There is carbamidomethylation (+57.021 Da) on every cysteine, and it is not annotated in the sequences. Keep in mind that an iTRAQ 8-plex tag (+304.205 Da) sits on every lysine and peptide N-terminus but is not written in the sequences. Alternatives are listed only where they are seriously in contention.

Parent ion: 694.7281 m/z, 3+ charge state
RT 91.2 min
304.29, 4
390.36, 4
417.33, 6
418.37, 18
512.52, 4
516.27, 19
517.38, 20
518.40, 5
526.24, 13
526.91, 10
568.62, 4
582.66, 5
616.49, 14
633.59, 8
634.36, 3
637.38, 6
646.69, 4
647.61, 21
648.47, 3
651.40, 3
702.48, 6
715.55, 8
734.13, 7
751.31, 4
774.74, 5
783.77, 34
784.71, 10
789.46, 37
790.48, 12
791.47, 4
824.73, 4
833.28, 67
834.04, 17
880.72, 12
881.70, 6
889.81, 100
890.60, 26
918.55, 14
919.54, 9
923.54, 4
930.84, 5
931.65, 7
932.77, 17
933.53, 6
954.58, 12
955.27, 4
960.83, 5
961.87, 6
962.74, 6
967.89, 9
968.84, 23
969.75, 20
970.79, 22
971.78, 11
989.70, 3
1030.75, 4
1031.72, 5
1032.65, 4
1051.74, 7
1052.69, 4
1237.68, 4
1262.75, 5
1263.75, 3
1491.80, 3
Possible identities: unassigned
Precursor neutral mass: 2081.162 Da

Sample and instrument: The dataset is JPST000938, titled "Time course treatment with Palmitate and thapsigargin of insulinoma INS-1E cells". The specimen is from Rattus rattus. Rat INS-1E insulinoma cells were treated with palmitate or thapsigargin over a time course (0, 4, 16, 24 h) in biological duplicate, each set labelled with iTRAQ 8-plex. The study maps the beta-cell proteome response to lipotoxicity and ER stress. Sample conditions: material: INS-1E insulinoma cells; strain: INS-1E. Digestion was done with trypsin. How were the spectra acquired? On LTQ Orbitrap Velos, using CID. MS2 resolution: low (0.5 m/z tolerance).